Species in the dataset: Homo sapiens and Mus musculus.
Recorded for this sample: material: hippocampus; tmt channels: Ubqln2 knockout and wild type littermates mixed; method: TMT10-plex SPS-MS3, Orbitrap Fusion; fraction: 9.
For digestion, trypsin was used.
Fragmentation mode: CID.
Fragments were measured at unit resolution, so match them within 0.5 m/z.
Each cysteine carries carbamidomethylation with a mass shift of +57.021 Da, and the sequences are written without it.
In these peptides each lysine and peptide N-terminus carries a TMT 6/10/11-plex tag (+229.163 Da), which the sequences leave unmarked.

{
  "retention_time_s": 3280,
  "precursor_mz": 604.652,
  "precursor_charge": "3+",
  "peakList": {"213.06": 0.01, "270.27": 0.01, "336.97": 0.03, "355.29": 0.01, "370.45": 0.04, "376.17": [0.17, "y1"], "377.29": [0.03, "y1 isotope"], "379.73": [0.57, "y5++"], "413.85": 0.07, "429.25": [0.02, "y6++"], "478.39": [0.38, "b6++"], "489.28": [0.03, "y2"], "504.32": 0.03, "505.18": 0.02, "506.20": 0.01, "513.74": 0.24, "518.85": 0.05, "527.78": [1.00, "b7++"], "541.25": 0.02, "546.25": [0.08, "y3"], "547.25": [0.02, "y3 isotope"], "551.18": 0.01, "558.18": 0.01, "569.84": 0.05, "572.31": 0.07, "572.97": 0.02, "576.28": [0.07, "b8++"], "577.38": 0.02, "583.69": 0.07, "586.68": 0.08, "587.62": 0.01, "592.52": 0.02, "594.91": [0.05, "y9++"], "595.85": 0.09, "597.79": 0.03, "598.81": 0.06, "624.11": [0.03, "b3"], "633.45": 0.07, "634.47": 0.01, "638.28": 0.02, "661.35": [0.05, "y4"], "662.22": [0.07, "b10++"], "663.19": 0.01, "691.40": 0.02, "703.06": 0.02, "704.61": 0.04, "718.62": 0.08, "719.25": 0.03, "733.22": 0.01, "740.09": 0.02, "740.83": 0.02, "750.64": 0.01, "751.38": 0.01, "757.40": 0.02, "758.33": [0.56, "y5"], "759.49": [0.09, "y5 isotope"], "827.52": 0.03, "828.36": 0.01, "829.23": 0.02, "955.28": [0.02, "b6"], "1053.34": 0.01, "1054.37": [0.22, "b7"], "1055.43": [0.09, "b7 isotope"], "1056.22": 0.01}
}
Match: PCHSDEVPDGIK - 99%
PTMs: only the fixed ones | Chemical formula: C72[13C]8H128N18[15N]2O25S | Cleavages seen: 7 of 11 | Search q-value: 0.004 | Protein's organism: Mus musculus | Residues the ladder does not order: P1-H3, S4-E6